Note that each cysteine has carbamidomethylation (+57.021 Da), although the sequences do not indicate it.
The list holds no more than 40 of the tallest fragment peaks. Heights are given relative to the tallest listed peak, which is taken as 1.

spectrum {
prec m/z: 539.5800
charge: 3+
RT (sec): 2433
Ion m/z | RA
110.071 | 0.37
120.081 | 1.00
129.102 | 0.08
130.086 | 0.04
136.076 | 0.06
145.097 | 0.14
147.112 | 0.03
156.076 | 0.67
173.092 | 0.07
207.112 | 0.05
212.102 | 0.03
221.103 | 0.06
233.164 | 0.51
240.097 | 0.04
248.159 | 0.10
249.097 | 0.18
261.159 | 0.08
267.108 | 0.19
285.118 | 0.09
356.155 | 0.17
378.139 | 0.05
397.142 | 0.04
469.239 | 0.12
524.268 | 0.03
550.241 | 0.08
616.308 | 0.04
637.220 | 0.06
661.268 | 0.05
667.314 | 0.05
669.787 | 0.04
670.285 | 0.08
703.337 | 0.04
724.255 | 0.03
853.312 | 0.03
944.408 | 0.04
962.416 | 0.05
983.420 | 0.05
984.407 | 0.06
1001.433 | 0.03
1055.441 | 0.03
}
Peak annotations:
ion	m/z
y1	156.076
y2	285.118
y3	356.155
y4	469.239
y5	616.308
y6	703.337
y9	962.416
y10 2+	550.241
b2	261.159
b9	1001.433
y2-H2O	267.108
y9-H2O	944.408
y12-H2O 2+	669.787
b9-H2O	983.420
b9-NH3	984.407
a2	233.164
int(HGSD)	397.142
imm H	110.071
imm F	120.081
Ranking:
1. FLQEHGSDSFLAEH [confident]
Modified residues: none
Monoisotopic mass: 1615.7267 Da
Intensity explained: 74%
Cleavages seen: 9 of 13
Organism: Homo sapiens
Order not shown by the fragments: F1-L2, Q3-E4, G6-D8

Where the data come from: This one is from Homo sapiens. The data were collected using HCD fragmentation.